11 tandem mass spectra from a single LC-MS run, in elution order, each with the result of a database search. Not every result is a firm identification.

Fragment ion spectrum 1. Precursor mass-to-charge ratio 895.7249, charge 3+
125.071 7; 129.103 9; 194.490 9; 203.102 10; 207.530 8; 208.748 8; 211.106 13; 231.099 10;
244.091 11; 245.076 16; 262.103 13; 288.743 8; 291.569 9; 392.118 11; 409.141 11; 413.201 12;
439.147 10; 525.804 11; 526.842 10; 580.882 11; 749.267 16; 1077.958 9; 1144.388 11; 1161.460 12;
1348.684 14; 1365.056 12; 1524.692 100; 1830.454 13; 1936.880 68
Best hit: TEEKSRSFSASQADPLSDPDQM(+15.99)NE
Reliability: 0.60
Annotated peaks:
| m/z | ion |
|---|---|
| 203.102 | a2 |
| 231.099 | b2 |
| 244.091 | y2-H2O |
| 245.076 | y2-NH3 |
| 262.103 | y2 |
| 392.118 | y3-NH3 |
| 409.141 | y3 |
| 413.201 | int. DPLS |
| 749.267 | y6 |
| 1161.460 | y10 |
| 1524.692 | b14 |
| 1936.880 | b18 |

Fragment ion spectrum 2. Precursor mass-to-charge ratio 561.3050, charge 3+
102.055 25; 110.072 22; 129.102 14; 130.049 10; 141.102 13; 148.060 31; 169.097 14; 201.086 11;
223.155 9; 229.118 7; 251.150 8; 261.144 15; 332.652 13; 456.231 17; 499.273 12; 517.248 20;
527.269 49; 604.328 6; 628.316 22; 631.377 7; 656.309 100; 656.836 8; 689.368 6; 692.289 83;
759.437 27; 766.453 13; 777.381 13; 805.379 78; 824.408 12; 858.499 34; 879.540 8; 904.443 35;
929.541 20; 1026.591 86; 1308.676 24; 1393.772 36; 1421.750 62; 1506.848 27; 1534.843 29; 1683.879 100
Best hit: RNANAEPAVQRTLLE
Reliability: 0.99
Formula: C70H120N24O24; Taxon: Homo sapiens
Annotated peaks:
| m/z | ion |
|---|---|
| 102.055 | E immonium |
| 130.049 | y1-H2O |
| 141.102 | int. PA-CO |
| 148.060 | y1 |
| 169.097 | int. PA |
| 201.086 | int. AE |
| 261.144 | y2 |
| 456.231 | b4 |
| 499.273 | a5 |
| 527.269 | b5 |
| 628.316 | a6 |
| 631.377 | y5 |
| 656.309 | b6 |
| 759.437 | y6 |
| 824.408 | b8 |
| 858.499 | y7 |
| 929.541 | y8 |
| 1026.591 | y9 |
| 1308.676 | b12 |
| 1393.772 | a13 |
| 1421.750 | b13 |
| 1506.848 | a14 |
| 1534.843 | b14 |

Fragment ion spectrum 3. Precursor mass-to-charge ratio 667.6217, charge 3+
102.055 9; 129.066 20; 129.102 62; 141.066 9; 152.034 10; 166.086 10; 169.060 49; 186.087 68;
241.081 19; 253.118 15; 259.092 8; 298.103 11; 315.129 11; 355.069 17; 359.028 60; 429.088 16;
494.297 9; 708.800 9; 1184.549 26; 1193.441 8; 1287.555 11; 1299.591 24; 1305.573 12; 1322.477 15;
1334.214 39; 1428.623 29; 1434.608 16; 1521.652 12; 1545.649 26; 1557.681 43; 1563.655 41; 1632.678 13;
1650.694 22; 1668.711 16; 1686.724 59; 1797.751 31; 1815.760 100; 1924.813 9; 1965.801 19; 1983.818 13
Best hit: GQEEEEDNRDSSMKLSF
Reliability: 0.99
Formula: C80H125N23O35S; Taxon: Homo sapiens
Annotated peaks:
| m/z | ion |
|---|---|
| 102.055 | E immonium |
| 166.086 | y1 |
| 169.060 | b2-NH3 |
| 186.087 | b2 |
| 241.081 | int. EE-H2O |
| 253.118 | y2 |
| 259.092 | int. EE |
| 298.103 | b3-NH3 |
| 315.129 | b3 |
| 494.297 | y4 |
| 1299.591 | y11 |
| 1557.681 | y13 |
| 1668.711 | y14-H2O |
| 1686.724 | y14 |
| 1797.751 | y15-H2O |
| 1815.760 | y15 |

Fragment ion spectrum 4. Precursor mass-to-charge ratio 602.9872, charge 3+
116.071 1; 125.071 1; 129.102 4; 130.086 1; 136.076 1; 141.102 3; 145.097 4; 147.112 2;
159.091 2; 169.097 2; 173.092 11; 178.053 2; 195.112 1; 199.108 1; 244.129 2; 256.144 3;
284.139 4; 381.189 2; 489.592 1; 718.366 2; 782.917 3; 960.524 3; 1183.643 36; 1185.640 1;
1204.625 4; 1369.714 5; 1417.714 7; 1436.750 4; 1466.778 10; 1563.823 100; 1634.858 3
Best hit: TAAPPWPGGVSVRTGPEK
Reliability: 0.90
Formula: C81H127N23O24; Taxon: Homo sapiens
Annotated peaks:
| m/z | ion |
|---|---|
| 129.102 | y1-H2O |
| 130.086 | y1-NH3 |
| 141.102 | int. AP-CO |
| 145.097 | a2 |
| 147.112 | y1 |
| 159.091 | W immonium |
| 169.097 | int. AP |
| 173.092 | b2 |
| 195.112 | int. PP |
| 244.129 | b3 |
| 256.144 | int. PW-CO |
| 284.139 | int. PW |
| 381.189 | int. PPW |
| 1183.643 | y12 |
| 1369.714 | y13 |
| 1417.714 | b15-NH3 |
| 1466.778 | y14 |
| 1563.823 | y15 |
| 1634.858 | y16 |

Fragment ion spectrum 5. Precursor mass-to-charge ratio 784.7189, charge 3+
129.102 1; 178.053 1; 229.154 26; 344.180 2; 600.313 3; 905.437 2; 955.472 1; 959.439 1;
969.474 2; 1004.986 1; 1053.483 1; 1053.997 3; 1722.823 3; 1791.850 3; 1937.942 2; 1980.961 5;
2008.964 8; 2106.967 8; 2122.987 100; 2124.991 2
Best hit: RSLQDTEEKSRSFSASQADPL
Reliability: 0.90
Formula: C97H158N30O38; Taxon: Homo sapiens
Annotated peaks:
| m/z | ion |
|---|---|
| 229.154 | y2 |
| 344.180 | y3 |
| 600.313 | b5 |
| 905.437 | b16^2 |
| 959.439 | b8 |
| 969.474 | b17^2 |
| 1004.986 | b18^2 |
| 1053.483 | b19-H2O^2 |
| 1053.997 | b19-NH3^2 |
| 1722.823 | b15 |
| 1791.850 | b16-H2O |
| 1937.942 | b17 |
| 1980.961 | a18 |
| 2008.964 | b18 |
| 2106.967 | b19-NH3 |

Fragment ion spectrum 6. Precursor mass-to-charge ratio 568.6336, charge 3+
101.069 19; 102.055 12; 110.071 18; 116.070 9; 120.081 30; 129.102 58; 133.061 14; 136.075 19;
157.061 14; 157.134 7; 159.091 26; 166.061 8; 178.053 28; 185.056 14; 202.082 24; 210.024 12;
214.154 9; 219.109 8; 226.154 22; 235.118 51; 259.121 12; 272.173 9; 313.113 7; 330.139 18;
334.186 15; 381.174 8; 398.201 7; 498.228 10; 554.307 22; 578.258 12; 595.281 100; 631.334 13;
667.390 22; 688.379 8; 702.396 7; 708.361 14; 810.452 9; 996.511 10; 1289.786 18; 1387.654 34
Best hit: SNQLPKAAWIPHVEN
Reliability: 0.99
Formula: C77H118N22O22; Taxon: Homo sapiens
Annotated peaks:
| m/z | ion |
|---|---|
| 101.069 | Q immonium |
| 102.055 | E immonium |
| 110.071 | H immonium |
| 133.061 | y1 |
| 159.091 | W immonium |
| 185.056 | b2-NH3 |
| 202.082 | b2 |
| 313.113 | b3-NH3 |
| 330.139 | b3 |
| 334.186 | int. PHV |
| 498.228 | y4 |
| 554.307 | int. PKAAW |
| 578.258 | y5-NH3 |
| 595.281 | y5 |
| 631.334 | y11^2 |
| 667.390 | int. PKAAWI |
| 708.361 | y6 |
| 996.511 | b9 |

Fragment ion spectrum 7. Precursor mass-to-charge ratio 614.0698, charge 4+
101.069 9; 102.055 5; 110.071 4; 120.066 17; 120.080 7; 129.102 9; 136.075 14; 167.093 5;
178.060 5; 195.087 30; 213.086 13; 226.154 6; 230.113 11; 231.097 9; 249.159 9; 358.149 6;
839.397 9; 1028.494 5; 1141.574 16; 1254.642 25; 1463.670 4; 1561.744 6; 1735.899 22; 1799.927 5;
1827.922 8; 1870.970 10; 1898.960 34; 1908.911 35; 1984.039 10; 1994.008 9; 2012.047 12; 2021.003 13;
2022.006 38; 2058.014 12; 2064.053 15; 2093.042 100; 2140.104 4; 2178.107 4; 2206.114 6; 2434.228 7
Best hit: GHYGVQRTELLPGDRDNLAIQT
Reliability: 0.90
Formula: C105H169N33O35; Taxon: Homo sapiens
Annotated peaks:
| m/z | ion |
|---|---|
| 101.069 | Q immonium |
| 102.055 | y1-H2O |
| 110.071 | H immonium |
| 120.066 | y1 |
| 136.075 | Y immonium |
| 167.093 | a2 |
| 195.087 | b2 |
| 230.113 | y2-H2O |
| 231.097 | y2-NH3 |
| 358.149 | b3 |
| 1028.494 | b9 |
| 1141.574 | b10 |
| 1254.642 | b11 |
| 1908.911 | b17 |
| 1994.008 | a18 |
| 2022.006 | b18 |
| 2093.042 | b19 |
| 2206.114 | b20 |

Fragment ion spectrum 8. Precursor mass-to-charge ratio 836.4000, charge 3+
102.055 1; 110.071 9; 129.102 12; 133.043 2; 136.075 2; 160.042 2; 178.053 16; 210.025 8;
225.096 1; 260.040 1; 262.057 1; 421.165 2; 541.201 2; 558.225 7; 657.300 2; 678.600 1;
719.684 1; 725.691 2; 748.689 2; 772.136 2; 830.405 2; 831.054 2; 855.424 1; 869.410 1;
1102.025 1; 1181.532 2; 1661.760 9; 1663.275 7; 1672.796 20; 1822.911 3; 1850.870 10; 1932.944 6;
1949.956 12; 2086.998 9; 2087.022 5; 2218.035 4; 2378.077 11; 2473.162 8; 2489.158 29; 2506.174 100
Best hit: KC(+57.02)NTATC(+57.02)ATQRLANFLVHSSNN
Reliability: 0.60
Annotated peaks:
| m/z | ion |
|---|---|
| 110.071 | H immonium |
| 133.043 | C(cam) immonium |
| 421.165 | y4 |
| 541.201 | y5-NH3 |
| 558.225 | y5 |
| 657.300 | y6 |
| 830.405 | prec-H2O^3 |
| 869.410 | b15^2 |
| 1181.532 | y21-NH3^2 |
| 1822.911 | a16 |
| 1850.870 | b16 |
| 1932.944 | y17 |
| 1949.956 | b17 |
| 2086.998 | y19-H2O |
| 2087.022 | b18 |

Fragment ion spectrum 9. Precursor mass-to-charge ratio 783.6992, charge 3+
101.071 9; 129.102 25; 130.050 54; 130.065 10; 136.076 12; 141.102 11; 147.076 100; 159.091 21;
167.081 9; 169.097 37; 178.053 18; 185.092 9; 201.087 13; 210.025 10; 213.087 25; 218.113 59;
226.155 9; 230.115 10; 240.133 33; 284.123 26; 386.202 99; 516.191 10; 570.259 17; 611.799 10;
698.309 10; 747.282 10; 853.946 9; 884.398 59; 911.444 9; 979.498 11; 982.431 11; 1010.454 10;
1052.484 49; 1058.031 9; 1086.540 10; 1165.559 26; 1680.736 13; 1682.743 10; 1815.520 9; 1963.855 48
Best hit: WGAPRNSDPALGLDDDPDAPAAQ
Reliability: 0.90
Formula: C100H149N29O37; Taxon: Homo sapiens
Annotated peaks:
| m/z | ion |
|---|---|
| 101.071 | Q immonium |
| 130.050 | y1-NH3 |
| 141.102 | int. AP-CO |
| 147.076 | y1 |
| 159.091 | W immonium |
| 169.097 | int. AP |
| 185.092 | int. DP-CO |
| 201.087 | y2-NH3 |
| 213.087 | int. DP |
| 218.113 | y2 |
| 240.133 | int. APA |
| 284.123 | int. DPA |
| 386.202 | y4 |
| 570.259 | int. PRNSD |
| 611.799 | b12^2 |
| 884.398 | b8 |
| 982.431 | b19^2 |
| 1052.484 | b10 |
| 1165.559 | b11 |
| 1680.736 | b16 |
| 1963.855 | b19 |

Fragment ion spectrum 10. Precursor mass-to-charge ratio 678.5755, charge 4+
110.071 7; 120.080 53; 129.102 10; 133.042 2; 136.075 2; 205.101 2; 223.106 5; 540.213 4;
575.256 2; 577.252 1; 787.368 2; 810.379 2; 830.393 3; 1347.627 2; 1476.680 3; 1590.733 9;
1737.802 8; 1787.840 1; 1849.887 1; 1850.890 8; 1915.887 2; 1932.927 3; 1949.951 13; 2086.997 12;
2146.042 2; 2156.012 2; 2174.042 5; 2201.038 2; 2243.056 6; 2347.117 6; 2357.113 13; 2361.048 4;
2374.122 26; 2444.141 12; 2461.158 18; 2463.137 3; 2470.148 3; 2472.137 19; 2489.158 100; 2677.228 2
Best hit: KC(+57.02)NTATC(+57.02)ATQRLANFLVHSSNNFG
Reliability: 0.90
Formula: C113H179N37O37S2; Taxon: Homo sapiens
Annotated peaks:
| m/z | ion |
|---|---|
| 110.071 | H immonium |
| 120.080 | F immonium |
| 133.042 | C(cam) immonium |
| 223.106 | y2 |
| 575.256 | b5 |
| 830.393 | b22^3 |
| 1476.680 | b13 |
| 1590.733 | b14 |
| 1737.802 | b15 |
| 1850.890 | b16 |
| 1932.927 | b17-NH3 |
| 1949.951 | b17 |
| 2086.997 | b18 |
| 2146.042 | a19 |
| 2174.042 | b19 |
| 2243.056 | b20-H2O |
| 2357.113 | b21-H2O |
| 2461.158 | a22 |
| 2472.137 | b22-NH3 |
| 2489.158 | b22 |

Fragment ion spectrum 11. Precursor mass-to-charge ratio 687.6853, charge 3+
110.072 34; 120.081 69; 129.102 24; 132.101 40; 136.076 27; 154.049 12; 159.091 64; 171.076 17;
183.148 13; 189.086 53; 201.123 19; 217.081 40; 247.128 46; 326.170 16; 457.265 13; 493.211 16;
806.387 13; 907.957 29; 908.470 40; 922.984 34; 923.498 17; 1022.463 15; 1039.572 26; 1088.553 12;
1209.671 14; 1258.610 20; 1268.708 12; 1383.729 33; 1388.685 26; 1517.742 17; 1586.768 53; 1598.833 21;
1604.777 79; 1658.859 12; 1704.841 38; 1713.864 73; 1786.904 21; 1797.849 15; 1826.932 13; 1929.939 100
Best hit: SEWGSPHAAVPRELSPLDL
Reliability: 0.90
Formula: C92H141N25O29; Taxon: Homo sapiens
Annotated peaks:
| m/z | ion |
|---|---|
| 110.072 | H immonium |
| 132.101 | y1 |
| 159.091 | W immonium |
| 189.086 | a2 |
| 201.123 | int. LS |
| 217.081 | b2 |
| 247.128 | y2 |
| 326.170 | int. PLD |
| 457.265 | y4 |
| 907.957 | b17^2 |
| 922.984 | y17^2 |
| 1022.463 | b10 |
| 1039.572 | y9 |
| 1209.671 | y11 |
| 1517.742 | b14 |
| 1586.768 | b15-H2O |
| 1604.777 | b15 |
| 1658.859 | y16 |
| 1826.932 | y17-H2O |
| 1929.939 | b18 |

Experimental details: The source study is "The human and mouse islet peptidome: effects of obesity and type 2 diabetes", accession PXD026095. The study's record names Homo sapiens and Mus musculus. There was no protease digestion in this experiment. What were the spectra measured on? Q Exactive.